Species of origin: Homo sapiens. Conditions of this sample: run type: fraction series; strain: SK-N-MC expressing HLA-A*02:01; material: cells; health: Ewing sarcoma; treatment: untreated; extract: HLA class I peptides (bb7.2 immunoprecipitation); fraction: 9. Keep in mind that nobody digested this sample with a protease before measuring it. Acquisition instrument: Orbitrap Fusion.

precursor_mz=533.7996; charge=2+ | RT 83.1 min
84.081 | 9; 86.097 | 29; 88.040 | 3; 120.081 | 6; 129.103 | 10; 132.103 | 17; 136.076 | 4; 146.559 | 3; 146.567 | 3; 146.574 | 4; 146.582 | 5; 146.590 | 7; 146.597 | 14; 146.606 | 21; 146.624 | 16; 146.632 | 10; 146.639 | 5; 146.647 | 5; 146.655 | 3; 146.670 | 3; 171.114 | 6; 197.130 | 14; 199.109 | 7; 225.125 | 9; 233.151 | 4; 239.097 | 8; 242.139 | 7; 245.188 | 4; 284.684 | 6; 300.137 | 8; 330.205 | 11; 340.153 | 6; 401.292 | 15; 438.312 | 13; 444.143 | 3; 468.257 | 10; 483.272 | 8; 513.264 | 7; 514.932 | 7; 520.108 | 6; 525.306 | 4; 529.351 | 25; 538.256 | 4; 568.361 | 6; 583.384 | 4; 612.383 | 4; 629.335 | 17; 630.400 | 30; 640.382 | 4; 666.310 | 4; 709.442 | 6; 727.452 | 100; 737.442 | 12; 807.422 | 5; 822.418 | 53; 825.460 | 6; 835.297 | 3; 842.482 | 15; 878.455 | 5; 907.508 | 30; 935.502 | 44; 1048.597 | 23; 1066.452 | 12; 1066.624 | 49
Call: [Gln->pyro-Glu]-QLDPTQRIL, 99%
Modifications: cyclisation to pyroglutamate on the N-terminus
Formula: C47H79N13O15
Theoretical neutral mass: 1065.5819 Da
Protein match: Zinc finger protein 8 (ZNF8, P17098)
Species: Homo sapiens
Precursor neutral mass: 1065.585 Da
Peaks accounted for:
132.103	y1
245.188	y2
401.292	y3
529.351	y4
630.400	y5
727.452	y6
842.482	y7
225.125	b2
340.153	b3
538.256	b5
666.310	b6
822.418	b7
935.502	b8
468.257	b8 2+
612.383	y5-H2O
709.442	y6-H2O
825.460	y7-NH3
197.130	a2
907.508	a8
171.114	internal PT-CO
199.109	internal PT
483.272	internal PTQR
86.097	immonium L/I
88.040	immonium D